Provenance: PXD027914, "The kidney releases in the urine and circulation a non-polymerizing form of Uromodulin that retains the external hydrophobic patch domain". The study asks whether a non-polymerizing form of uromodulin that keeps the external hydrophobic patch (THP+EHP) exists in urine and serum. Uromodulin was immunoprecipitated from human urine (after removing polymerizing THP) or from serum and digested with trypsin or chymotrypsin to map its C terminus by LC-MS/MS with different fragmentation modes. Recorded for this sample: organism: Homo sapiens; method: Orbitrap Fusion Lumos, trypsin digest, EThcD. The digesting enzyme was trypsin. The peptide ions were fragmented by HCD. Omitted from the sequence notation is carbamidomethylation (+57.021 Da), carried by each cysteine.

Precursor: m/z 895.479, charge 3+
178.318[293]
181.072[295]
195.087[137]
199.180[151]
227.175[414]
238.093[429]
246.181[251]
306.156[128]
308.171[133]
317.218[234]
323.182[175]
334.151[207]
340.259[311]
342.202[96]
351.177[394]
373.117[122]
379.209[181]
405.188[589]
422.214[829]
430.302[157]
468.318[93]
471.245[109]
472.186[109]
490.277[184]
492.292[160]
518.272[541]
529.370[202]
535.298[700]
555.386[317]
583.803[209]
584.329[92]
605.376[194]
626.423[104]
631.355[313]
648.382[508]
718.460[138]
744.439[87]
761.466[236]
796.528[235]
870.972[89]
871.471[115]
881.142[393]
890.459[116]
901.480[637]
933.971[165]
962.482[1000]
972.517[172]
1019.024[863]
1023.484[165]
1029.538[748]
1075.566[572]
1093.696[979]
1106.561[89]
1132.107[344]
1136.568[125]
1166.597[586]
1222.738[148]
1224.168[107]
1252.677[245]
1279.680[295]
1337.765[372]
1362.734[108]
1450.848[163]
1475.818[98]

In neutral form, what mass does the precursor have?
2683.415 Da, where the mass equals 3 times (m/z − 1.00728).

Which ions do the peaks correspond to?
y2 +VK	246.181
y3 +A	317.218
y4 +L	430.302
y5 +V	529.370
y8 +PCD	901.480
y9 +A	972.517
y10 +G	1029.538
y11 +H	1166.597
y11(2+)	583.803
y12 +L	1279.680
y17(2+)	890.459
y18(2+) +S	933.971
y19(2+) +G	962.482
y20(2+) +L	1019.024
y21(2+) +L	1075.566
y22(2+) +L	1132.107
y24(2+) +LA	1224.168
y25(2+) +G	1252.677
b1 +(carb)-H	181.072
b2 +G	238.093
b3 +L	351.177
b4 +A	422.214
b5 +L	535.298
b6 +L	648.382
b7 +L	761.466
a3	323.182
int. HG	195.087
int. LL-CO	199.180
int. LL	227.175
int. LHG	308.171
int. LLL	340.259
int. PCD	373.117
int. LHGA	379.209
int. PCDV	472.186

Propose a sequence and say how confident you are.
- (carb)-HGLALLLGSTANDVLHGAPCDVLAVK 85%

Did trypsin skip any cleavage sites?
None.

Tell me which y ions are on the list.
y2, y3, y4, y5, y8, y9, y10, y11, y12, y17, y18, y19, y20, y21, y22, y24 and y25.

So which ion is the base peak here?
Peak at m/z 962.482, assigned y19(2+): the last 19 residues (GSTANDVLHGAPCDVLAVK), charge 2+.